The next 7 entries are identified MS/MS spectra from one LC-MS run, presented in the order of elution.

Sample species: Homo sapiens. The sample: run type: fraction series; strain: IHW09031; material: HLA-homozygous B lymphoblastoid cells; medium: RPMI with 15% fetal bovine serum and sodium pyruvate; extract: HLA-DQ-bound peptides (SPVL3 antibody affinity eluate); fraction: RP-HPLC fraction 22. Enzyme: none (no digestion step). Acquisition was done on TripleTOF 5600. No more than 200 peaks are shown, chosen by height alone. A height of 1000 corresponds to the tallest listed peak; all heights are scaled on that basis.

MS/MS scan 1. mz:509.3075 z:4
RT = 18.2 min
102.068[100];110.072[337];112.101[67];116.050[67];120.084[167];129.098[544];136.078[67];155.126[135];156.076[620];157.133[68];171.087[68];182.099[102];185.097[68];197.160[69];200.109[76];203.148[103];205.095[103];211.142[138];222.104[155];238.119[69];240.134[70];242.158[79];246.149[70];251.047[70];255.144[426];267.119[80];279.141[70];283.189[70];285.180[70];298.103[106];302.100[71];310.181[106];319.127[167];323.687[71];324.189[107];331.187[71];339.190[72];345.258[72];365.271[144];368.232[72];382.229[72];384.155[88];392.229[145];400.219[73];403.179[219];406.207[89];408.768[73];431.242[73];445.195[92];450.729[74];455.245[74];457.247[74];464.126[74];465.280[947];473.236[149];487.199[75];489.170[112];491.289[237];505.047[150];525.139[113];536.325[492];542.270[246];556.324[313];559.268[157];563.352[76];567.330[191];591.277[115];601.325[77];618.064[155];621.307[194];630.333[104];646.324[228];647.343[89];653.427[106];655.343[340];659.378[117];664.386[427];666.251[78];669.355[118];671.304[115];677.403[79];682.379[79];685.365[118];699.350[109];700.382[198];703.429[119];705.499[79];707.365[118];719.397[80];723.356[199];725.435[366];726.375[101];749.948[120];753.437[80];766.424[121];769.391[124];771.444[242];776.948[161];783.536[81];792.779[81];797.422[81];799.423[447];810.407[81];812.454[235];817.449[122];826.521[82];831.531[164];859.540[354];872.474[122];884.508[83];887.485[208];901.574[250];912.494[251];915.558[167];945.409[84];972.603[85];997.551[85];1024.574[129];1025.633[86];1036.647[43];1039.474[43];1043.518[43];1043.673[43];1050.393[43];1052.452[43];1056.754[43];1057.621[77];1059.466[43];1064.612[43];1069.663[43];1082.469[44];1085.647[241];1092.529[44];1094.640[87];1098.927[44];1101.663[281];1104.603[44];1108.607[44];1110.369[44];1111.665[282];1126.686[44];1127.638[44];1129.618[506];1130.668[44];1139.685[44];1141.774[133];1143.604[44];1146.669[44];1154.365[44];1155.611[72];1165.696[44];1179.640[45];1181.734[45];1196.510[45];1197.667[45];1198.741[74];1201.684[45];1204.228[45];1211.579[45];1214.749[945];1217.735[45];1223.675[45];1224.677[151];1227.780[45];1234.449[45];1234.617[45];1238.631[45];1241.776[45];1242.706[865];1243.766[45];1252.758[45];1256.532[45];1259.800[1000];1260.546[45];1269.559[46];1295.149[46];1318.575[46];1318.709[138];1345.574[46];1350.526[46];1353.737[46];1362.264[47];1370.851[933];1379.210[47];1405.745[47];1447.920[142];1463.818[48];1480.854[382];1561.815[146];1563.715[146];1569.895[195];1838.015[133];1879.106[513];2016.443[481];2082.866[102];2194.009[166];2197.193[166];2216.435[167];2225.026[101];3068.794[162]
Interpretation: VSRMRSVLISLKQAPLVH
Reliability: 90%
Bond coverage: 7 of 17
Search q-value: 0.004
Organism: Homo sapiens
Residues the ladder does not order: V1-L11
Annotated peaks:
- immonium H, 110.072
- y(1), 156.076
- y(2), 255.144
- y(3), 368.232
- b(7)-NH3++, 400.219
- y(4), 465.280
- parent-NH3++++, 505.047
- y(5), 536.325
- b(15)+++, 556.324
- y(6)-NH3, 647.343
- y(6), 664.386
- b(12)-NH3++, 677.403
- b(13)++, 749.948
- b(14)-NH3++, 776.948
- b(7)-NH3, 799.423
- b(8)-NH3, 912.494
- y(16)-H2O++, 915.558
- b(11), 1242.706
- b(12), 1370.851
- b(13)-H2O, 1480.854
- b(14), 1569.895
- b(17), 1879.106

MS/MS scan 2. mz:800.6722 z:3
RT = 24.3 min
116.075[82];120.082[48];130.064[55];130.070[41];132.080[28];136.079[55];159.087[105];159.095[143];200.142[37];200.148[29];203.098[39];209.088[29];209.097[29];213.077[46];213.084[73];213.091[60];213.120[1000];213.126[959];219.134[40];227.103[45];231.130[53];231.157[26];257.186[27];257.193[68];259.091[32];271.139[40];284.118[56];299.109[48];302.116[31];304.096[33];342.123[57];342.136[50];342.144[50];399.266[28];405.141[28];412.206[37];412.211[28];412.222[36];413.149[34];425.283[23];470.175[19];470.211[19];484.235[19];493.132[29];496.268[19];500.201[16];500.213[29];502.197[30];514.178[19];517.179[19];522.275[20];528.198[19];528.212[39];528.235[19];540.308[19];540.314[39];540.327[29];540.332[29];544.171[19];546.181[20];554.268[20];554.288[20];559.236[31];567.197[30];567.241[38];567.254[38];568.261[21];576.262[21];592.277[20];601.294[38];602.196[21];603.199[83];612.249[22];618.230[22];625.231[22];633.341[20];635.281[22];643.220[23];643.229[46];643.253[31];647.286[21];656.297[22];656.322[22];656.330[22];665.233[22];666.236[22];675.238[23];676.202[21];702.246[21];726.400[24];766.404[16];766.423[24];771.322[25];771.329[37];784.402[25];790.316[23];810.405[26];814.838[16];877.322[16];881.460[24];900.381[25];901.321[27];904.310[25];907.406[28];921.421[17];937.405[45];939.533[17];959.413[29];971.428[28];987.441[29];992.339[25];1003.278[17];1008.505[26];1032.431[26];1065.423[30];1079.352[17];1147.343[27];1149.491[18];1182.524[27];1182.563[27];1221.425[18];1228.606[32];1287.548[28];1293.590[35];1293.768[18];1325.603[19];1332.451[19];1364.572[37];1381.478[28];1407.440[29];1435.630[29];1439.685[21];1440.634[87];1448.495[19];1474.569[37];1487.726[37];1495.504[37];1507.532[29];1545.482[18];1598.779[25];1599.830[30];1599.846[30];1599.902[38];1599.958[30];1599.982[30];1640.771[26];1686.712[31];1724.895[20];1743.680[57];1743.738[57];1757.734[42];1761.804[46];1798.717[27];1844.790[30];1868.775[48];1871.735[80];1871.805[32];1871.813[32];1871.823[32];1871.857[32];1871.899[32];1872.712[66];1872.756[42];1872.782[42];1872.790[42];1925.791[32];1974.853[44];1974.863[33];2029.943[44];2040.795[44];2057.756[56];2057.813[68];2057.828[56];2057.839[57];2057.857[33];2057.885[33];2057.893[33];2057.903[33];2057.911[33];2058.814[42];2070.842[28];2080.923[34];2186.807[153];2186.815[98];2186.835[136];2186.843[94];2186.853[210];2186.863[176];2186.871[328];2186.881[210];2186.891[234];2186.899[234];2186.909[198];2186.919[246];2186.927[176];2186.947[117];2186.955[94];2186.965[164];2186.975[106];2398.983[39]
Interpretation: PDAKKPEDWDEEMDGEWEPP
Reliability: 90%
Bond coverage: 12 of 19
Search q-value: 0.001
Organism: Homo sapiens
Residues the ladder does not order: P1-D2, A3-K4, P6-E7, W9-D10, M13-D14, W17-E18
Annotated peaks:
- immonium W, 159.095
- b(2), 213.084
- y(2), 213.126
- b(4), 412.222
- b(5), 540.314
- b(11)-H2O++, 647.286
- b(11)++, 656.297
- b(7), 766.423
- b(8), 881.460
- b(10), 1182.563
- b(11)-H2O, 1293.590
- b(12), 1440.634
- b(14), 1686.712
- b(15), 1743.738
- a(16), 1844.790
- b(16), 1872.782

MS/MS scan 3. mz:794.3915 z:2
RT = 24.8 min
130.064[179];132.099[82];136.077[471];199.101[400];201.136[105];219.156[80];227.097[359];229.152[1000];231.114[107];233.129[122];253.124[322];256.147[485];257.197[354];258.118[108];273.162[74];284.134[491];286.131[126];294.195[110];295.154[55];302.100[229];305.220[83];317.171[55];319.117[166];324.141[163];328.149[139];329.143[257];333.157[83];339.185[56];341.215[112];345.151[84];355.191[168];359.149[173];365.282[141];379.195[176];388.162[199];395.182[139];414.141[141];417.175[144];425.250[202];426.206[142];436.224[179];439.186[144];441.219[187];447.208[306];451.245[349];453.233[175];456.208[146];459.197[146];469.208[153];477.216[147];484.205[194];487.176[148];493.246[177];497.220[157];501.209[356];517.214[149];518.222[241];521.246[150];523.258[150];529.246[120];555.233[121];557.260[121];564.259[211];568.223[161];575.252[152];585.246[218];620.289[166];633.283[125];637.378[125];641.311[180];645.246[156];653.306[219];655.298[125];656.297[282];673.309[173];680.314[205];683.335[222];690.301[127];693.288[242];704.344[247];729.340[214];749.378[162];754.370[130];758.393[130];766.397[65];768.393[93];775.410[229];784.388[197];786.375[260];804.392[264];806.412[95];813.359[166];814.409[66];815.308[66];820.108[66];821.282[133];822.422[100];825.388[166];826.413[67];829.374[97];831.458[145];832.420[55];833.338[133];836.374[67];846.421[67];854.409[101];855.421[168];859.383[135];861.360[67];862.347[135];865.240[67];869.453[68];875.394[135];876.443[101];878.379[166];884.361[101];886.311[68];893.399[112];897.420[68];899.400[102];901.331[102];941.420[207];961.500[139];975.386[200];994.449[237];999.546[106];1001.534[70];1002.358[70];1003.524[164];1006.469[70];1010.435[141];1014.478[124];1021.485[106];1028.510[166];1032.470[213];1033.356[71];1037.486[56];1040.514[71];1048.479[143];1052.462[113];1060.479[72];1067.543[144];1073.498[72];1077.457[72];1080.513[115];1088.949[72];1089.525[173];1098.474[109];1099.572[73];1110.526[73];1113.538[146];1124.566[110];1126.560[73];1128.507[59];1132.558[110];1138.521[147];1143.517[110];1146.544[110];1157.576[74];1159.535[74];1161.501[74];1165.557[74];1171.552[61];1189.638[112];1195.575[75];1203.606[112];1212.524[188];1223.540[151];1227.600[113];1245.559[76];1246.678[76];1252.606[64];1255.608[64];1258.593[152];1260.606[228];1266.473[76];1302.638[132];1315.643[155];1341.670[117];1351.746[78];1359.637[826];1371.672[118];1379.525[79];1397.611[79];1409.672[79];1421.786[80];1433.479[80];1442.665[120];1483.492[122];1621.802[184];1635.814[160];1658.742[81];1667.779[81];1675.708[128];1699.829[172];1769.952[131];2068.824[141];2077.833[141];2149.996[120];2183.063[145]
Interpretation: TPEGAEAKPWYEPI
Reliability: 99%
Bond coverage: 8 of 13
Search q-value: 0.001
Organism: Homo sapiens
Residues the ladder does not order: T1-E3, W10-E12, P13-I14
Annotated peaks:
- immonium Y, 136.077
- y(2), 229.152
- b(3), 328.149
- int GAEA, 329.143
- b(9)++, 441.219
- b(5), 456.208
- int PEGAE, 484.205
- a(6), 557.260
- b(6), 585.246
- b(7), 656.297
- b(12)++, 680.314
- b(8), 784.388
- y(6)-H2O, 786.375
- y(6), 804.392
- y(8), 1003.524
- y(9), 1132.558
- y(10), 1203.606
- y(11), 1260.606
- b(12), 1359.637
- y(12)-H2O, 1371.672

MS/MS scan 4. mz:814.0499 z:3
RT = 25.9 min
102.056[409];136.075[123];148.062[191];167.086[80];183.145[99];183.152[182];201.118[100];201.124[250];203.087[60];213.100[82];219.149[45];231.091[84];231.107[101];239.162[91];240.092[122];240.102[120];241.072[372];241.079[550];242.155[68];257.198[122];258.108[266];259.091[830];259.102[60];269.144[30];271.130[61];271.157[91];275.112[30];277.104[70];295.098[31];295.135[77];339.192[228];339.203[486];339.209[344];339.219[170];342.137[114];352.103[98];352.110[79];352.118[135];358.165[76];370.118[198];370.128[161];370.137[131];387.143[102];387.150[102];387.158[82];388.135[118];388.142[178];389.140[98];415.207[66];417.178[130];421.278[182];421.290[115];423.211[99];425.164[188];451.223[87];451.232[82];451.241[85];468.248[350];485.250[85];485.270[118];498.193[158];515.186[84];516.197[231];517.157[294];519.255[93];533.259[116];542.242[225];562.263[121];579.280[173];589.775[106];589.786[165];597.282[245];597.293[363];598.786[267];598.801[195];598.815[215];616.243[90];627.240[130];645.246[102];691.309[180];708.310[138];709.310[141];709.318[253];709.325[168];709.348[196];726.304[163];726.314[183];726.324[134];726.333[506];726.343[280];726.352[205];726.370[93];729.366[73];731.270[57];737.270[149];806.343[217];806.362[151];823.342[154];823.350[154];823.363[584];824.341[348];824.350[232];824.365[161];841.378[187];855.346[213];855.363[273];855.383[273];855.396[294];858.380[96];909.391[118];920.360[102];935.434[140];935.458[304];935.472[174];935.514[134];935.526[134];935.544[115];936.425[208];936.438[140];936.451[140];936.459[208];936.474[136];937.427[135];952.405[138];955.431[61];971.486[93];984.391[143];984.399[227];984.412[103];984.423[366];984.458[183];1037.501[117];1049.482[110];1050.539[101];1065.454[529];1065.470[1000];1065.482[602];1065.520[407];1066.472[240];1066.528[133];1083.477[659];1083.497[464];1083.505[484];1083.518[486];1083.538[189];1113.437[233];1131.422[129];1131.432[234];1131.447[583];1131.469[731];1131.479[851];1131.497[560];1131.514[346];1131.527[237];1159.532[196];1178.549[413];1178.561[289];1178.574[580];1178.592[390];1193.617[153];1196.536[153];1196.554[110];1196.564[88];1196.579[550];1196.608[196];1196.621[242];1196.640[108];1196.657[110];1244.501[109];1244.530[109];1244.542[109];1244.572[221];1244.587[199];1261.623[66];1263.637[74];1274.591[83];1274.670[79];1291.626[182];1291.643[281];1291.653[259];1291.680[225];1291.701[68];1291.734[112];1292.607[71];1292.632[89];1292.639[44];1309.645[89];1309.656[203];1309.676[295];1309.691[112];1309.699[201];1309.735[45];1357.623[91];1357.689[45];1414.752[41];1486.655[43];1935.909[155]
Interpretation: QPKNEEDIEIIPIQEEEEEE
Reliability: 90%
Bond coverage: 10 of 19
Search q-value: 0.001
Organism: Homo sapiens
Residues the ladder does not order: Q1-N4, P12-E18
Annotated peaks:
- immonium E, 102.056
- y(1), 148.062
- y(2)-H2O, 259.091
- y(2), 277.104
- int PIQ, 339.203
- int QEE, 387.150
- int EEE, 388.135
- y(3)-H2O, 388.142
- b(4)-NH3, 451.232
- b(4), 468.248
- int QEEE, 516.197
- b(9)++, 542.242
- b(5)-H2O, 579.280
- b(10)-H2O++, 589.786
- b(5), 597.293
- b(10)++, 598.786
- b(6)-NH3, 709.318
- int PIQEEE, 726.333
- b(6), 726.343
- b(7)-H2O, 823.363
- b(7)-NH3, 824.341
- b(7)-H2O iso1, 824.365
- b(7), 841.378
- b(8)-H2O, 936.438
- b(9)-H2O, 1065.482
- b(9), 1083.497
- y(9)-H2O, 1113.437
- y(9), 1131.469
- b(10)-H2O, 1178.574
- b(10), 1196.579
- y(10), 1244.572
- b(11)-H2O, 1291.653
- b(11), 1309.656
- y(11), 1357.623
- y(12), 1486.655

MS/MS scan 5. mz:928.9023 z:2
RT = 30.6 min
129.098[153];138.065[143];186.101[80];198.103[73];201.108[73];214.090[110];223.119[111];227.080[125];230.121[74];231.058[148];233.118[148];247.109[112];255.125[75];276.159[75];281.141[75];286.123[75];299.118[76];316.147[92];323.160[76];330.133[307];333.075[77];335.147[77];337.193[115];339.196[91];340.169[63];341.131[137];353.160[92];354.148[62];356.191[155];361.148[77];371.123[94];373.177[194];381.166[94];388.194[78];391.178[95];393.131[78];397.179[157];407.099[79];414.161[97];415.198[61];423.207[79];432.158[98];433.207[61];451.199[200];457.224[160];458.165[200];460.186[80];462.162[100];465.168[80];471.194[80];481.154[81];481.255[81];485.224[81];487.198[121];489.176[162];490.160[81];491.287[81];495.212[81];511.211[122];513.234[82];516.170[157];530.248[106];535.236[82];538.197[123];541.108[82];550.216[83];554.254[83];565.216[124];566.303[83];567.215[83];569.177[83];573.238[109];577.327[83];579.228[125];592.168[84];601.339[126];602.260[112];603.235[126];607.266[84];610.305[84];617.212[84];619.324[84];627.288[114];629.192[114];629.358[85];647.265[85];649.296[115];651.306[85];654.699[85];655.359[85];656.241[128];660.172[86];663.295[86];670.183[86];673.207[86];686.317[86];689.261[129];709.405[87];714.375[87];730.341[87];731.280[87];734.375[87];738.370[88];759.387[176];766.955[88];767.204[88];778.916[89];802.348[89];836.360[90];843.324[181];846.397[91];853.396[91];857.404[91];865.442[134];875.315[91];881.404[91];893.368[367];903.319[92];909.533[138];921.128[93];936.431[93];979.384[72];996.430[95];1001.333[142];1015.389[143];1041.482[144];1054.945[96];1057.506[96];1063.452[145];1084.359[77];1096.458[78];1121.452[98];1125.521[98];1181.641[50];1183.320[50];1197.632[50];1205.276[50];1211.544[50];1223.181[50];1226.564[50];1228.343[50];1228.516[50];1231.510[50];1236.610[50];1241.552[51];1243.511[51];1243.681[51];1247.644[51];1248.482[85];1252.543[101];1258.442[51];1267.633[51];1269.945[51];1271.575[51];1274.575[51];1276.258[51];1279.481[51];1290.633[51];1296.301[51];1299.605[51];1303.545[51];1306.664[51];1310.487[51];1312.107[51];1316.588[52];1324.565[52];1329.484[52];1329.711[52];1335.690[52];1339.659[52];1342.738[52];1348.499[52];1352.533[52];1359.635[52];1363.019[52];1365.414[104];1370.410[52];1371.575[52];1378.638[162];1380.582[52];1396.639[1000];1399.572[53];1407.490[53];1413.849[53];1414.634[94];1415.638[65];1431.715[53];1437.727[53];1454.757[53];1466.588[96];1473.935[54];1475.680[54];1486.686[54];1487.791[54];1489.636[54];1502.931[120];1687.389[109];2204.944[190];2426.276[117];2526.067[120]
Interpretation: DDVMPATYCEIDLDKE
Reliability: 90%
Bond coverage: 7 of 15
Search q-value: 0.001
Organism: Homo sapiens
Residues the ladder does not order: P5-A6, T7-Y8, C9-L13, K15-E16
Annotated peaks:
- b(2), 231.058
- y(2), 276.159
- b(3), 330.133
- y(3)-H2O, 373.177
- y(3), 391.178
- y(5)-NH3, 602.260
- y(6)-H2O, 714.375
- b(8), 893.368
- y(10), 1228.516
- y(12)-H2O, 1378.638
- y(12), 1396.639
- b(13), 1466.588

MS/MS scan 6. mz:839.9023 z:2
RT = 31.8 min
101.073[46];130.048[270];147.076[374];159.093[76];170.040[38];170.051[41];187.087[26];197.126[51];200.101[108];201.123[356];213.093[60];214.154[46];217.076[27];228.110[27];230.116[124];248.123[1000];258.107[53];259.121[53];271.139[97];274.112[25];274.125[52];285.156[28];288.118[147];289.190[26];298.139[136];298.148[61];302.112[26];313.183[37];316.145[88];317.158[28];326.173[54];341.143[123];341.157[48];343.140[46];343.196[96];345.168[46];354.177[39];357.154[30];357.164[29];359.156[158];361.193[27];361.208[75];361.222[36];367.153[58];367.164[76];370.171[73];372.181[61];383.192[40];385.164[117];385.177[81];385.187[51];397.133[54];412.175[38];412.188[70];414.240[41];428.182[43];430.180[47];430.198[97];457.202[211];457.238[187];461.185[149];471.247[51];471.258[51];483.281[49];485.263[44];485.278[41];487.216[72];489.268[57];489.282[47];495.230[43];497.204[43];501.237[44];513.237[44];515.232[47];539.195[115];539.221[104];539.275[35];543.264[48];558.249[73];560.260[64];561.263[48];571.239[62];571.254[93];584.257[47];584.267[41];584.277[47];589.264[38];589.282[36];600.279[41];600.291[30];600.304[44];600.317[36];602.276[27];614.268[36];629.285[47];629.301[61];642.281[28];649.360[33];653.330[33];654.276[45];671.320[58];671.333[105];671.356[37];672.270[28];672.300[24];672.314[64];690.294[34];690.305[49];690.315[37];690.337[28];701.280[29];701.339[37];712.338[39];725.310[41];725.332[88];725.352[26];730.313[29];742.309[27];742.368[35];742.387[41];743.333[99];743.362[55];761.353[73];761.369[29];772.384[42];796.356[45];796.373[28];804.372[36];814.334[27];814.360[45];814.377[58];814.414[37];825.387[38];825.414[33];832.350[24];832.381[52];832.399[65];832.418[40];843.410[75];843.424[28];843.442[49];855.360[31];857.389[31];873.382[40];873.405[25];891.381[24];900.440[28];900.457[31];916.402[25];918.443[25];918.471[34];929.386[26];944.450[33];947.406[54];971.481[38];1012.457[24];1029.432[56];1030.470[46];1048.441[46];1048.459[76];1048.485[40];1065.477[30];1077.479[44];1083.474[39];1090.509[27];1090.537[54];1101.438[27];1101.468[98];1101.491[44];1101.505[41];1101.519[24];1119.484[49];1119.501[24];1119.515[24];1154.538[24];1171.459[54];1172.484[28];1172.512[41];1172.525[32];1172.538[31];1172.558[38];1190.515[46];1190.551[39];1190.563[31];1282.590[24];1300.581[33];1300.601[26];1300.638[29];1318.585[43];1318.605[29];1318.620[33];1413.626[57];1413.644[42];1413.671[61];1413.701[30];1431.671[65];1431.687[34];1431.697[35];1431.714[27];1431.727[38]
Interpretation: EAASAAGVVGGM(+15.99)VDSITQ
Reliability: 90%
Other possibilities: VNNEGFSAVEDGVLTQ, 10%
The evidence is split between these peptides.
Bond coverage: 7 of 17
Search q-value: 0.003
Organism: Homo sapiens
Residues the ladder does not order: E1-S4, V8-S15
Annotated peaks for the first candidate:
- y(1)-NH3, 130.048
- y(1), 147.076
- int AAG, 200.101
- y(2)-H2O, 230.116
- y(2), 248.123
- b(4)-H2O, 341.143
- y(3)-H2O, 343.196
- b(4), 359.156
- y(3), 361.208
- b(5)-H2O, 412.188
- b(5), 430.198
- b(6), 501.237
- b(7), 558.249
- b(15)-H2O, 1300.581
- b(15), 1318.585
- b(16)-H2O, 1413.671
- b(16), 1431.671

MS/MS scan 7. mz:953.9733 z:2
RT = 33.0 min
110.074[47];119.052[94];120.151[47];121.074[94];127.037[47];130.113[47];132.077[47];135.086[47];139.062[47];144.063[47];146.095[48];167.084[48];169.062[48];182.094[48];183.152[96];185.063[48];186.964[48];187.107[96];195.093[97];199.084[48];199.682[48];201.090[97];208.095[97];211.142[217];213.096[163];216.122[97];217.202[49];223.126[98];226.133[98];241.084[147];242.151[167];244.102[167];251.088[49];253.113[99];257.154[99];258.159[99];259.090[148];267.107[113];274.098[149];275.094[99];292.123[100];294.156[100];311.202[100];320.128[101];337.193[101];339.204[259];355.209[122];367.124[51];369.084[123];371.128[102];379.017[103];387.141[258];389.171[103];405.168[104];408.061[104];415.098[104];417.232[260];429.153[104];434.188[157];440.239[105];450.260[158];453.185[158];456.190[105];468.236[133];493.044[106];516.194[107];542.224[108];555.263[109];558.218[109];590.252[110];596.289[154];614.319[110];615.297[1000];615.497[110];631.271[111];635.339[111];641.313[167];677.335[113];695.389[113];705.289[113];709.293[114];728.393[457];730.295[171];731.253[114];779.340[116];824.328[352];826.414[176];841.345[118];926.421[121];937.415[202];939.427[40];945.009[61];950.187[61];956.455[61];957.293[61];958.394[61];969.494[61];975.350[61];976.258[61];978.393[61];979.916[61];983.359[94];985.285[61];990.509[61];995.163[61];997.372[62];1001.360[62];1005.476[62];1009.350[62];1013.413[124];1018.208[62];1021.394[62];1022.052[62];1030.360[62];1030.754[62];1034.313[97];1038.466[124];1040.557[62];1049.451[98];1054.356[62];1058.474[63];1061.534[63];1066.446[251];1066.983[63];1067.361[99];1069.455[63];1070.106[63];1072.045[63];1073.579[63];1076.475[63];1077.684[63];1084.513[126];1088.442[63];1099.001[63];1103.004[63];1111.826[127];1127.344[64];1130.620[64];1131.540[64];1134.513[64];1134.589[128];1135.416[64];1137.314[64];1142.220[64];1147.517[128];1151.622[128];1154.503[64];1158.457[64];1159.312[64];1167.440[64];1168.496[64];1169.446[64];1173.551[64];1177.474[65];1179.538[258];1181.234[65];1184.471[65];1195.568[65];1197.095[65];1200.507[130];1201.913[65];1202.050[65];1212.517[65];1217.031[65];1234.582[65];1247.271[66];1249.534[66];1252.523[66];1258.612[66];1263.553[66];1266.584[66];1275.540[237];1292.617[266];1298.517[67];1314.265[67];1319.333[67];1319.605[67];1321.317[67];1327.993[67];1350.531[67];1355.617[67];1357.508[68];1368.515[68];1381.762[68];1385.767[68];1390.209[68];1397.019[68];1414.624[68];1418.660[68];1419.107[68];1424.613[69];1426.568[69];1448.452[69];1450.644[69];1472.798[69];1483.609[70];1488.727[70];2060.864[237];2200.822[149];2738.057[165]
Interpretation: (-17.03)-QPKNEEDIEIIPIQEE
Reliability: 90%
Bond coverage: 7 of 15
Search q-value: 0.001
Organism: Homo sapiens
Residues the ladder does not order: Q1-K3, N4-D7, P12-I13, Q14-E16
Annotated peaks:
- y(2)-H2O, 259.090
- b(3), 337.193
- y(3)-H2O, 387.141
- y(3), 405.168
- y(5), 615.297
- y(6), 728.393
- b(7), 824.328
- b(8), 937.415
- a(9), 1038.466
- b(9)-NH3, 1049.451
- b(9), 1066.446
- b(10), 1179.538
- b(11), 1292.617